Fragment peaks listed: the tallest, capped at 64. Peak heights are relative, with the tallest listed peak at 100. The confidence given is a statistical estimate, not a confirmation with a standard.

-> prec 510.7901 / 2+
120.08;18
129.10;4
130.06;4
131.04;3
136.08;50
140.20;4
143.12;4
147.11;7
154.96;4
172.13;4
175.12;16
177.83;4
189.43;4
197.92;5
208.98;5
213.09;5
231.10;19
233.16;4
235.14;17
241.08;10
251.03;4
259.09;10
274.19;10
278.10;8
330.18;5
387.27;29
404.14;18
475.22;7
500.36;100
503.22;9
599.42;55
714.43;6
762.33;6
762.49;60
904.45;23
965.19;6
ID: EEYVLLVR (confidence 99%)
Calculated mass: 1019.5651 Da | Matched intensity: 70% | Backbone bonds with an ion: 6 of 7 | Residues whose order the peaks leave open: none
Assignments: 175.12 -> y1, 274.19 -> y2, 387.27 -> y3, 500.36 -> y4, 599.42 -> y5, 762.49 -> y6, 259.09 -> b2, 241.08 -> b2-H2O, 404.14 -> b3-H2O, 503.22 -> b4-H2O, 231.10 -> a2, 136.08 -> imm Y

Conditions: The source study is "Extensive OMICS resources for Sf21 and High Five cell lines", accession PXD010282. The study's record names Spodoptera frugiperda and Trichoplusia ni. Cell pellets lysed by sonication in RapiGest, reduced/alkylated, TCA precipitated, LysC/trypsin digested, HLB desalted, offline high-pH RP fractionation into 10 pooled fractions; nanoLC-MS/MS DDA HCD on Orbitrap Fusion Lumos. Sample details: strain: High Five; material: cells; extract: tryptic peptides, high pH reversed-phase prefractionated; method: MaxQuant Andromeda peak list, HCD FTMS. Digestion of the proteins employed trypsin. Fragment peaks have been charge-reduced to 1+ wherever their charge could be determined.